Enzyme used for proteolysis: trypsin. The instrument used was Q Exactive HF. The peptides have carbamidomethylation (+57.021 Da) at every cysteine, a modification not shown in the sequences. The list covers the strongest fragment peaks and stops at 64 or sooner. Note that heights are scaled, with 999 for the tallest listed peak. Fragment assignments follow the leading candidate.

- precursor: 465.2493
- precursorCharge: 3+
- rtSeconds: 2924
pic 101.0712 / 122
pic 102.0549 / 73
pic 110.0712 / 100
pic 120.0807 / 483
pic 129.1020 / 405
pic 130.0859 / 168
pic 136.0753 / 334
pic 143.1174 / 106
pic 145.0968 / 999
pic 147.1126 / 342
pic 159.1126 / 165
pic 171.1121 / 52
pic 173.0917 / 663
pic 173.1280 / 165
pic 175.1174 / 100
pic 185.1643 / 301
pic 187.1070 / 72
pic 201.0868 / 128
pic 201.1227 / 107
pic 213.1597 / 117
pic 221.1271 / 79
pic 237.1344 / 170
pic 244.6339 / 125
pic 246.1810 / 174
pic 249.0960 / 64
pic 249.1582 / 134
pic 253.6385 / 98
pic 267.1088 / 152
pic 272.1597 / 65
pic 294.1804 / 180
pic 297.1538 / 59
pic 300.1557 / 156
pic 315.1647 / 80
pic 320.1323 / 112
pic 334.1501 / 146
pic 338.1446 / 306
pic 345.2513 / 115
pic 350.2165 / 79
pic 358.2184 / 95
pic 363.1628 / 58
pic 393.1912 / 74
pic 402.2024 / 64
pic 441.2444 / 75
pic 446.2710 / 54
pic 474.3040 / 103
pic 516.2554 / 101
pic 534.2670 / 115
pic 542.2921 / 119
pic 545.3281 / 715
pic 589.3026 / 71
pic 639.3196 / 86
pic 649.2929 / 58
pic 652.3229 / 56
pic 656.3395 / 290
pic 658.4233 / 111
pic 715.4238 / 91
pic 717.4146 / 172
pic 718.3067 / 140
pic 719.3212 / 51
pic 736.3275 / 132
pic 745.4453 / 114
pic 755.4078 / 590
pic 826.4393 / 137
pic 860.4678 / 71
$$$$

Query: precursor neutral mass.
The value is 1392.726 Da, the product of (m/z − 1.00728) and 3.

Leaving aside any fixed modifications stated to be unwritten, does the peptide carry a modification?
The answer is no.

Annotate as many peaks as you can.
102.0549 [a1] | 110.0712 [imm. H] | 129.1020 [y1-H2O] | 130.0859 [y1-NH3] | 147.1126 [y1] | 173.1280 [y3^2] | 246.1810 [y2] | 249.0960 [b2-H2O] | 267.1088 [b2] | 272.1597 [int. SLA] | 300.1557 [int. AEV] | 320.1323 [b3-H2O] | 338.1446 [b3] | 345.2513 [y3] | 516.2554 [b5-H2O] | 534.2670 [b5] | 545.3281 [y5] | 649.2929 [b6] | 736.3275 [b7] | 745.4453 [y7] | 860.4678 [y8]

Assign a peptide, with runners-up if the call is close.
EHAPVDSLAEVVK (prob. 0.99)

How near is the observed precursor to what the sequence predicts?
m/z calculated: 465.2489. Resulting error: +0.8 ppm.

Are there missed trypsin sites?
No missed cleavages.

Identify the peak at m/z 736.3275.
m/z 736.3275 is assigned as b7, that is, the first 7 residues (EHAPVDS), charge 1+.